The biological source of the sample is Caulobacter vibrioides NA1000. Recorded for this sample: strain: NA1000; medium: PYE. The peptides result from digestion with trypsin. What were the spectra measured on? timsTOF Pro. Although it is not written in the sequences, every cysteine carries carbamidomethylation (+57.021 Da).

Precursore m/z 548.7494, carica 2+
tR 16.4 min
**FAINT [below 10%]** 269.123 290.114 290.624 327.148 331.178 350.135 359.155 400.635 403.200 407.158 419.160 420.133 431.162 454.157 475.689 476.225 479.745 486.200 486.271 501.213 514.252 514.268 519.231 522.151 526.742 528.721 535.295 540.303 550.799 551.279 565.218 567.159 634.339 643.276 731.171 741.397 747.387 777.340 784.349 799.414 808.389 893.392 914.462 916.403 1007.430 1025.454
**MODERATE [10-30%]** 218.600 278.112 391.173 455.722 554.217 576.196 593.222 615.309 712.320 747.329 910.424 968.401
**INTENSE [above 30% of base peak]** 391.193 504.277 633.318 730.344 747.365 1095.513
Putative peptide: ADYNEISER
P(correct): 0.99
Modified residues: none
Elemental formula: C45H69N13O19
Error: +0.9 ppm
Protein's organism: Caulobacter vibrioides
Precursor neutral mass: 1095.484 Da
Fragment matches: y6 at 747.37; y3 at 391.19; y4 at 504.28; y5 at 633.32; y6-NH3 at 730.34; y5-H2O at 615.31; y7 at 910.42; internal-YN at 278.11; b5 at 593.22; b5-NH3 at 576.20; y7(2+) at 455.72; y4-H2O at 486.27; y7-NH3 at 893.39; b3 at 350.14; y8 at 1025.45; internal-YNE at 407.16